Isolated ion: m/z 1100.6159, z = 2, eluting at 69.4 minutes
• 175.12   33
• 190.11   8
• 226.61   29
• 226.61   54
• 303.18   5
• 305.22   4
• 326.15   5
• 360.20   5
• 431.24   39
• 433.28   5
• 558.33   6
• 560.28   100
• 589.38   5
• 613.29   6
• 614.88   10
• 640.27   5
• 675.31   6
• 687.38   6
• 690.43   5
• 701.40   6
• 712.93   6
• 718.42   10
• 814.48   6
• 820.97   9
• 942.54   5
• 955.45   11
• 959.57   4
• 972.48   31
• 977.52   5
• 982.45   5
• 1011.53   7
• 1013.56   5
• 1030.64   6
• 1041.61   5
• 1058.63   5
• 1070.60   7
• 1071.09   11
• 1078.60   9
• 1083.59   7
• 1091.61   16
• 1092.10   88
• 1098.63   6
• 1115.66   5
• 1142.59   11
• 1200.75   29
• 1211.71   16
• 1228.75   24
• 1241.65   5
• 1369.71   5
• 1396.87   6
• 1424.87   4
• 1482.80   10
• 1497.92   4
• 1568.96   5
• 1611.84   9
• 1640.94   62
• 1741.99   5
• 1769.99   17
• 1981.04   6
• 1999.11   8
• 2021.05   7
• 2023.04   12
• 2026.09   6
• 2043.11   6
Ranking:
* [+304.2071]-QRELQVGIPVTDEAGQR | 99%
Elemental formula: C87[13C]7H159N27[15N]2O31 | Error: +10.9 ppm | Explained intensity: 76% | Protein: Sideroflexin-3 (Sfxn3, Q91V61) | Position in protein: 197-213 | Measured neutral mass: 2199.217 Da
Ion assignments: 560.28 -> y(5)+; 1092.10 -> prec-NH3++; 1640.94 -> b(12)+; 431.24 -> y(4)+; 175.12 -> y(1)+; 972.48 -> y(9)+; 1200.75 -> a(8)+; 1228.75 -> b(8)+; 1769.99 -> b(13)+; 1211.71 -> b(8)-NH3+; 1091.61 -> prec-H2O++; 1142.59 -> y(11)+; 955.45 -> y(9)-NH3+; 718.42 -> b(3)+; 1482.80 -> y(14)+; 614.88 -> b(8)++; 1611.84 -> y(15)+; 820.97 -> b(12)++; 814.48 -> b(4)-NH3+; 1030.64 -> a(6)+; 1098.63 -> b(7)-NH3+; 2026.09 -> b(16)+; 675.31 -> y(6)+; 613.29 -> int(PVTDEA); 1396.87 -> a(10)+; 701.40 -> b(3)-NH3+; 712.93 -> b(10)++; 1241.65 -> y(12)+; 589.38 -> b(2)+; 1741.99 -> a(13)+; 433.28 -> b(1)+; 1041.61 -> b(6)-NH3+; 942.54 -> b(5)-NH3+; 1115.66 -> b(7)+; 1013.56 -> b(16)++; 360.20 -> y(3)+; 690.43 -> a(3)+; 1058.63 -> b(6)+; 1369.71 -> y(13)+; 303.18 -> y(2)+; 959.57 -> b(5)+; 305.22 -> whole tag; 1424.87 -> b(10)+

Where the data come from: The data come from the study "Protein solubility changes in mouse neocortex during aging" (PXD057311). Sample source (organism): Mus musculus. Recorded for this sample: run type: fraction series; material: neocortex; fraction: basic pH fraction 54. Protein digestion was performed with trypsin. Fragmentation by HCD; spectra measured on Orbitrap Exploris 480.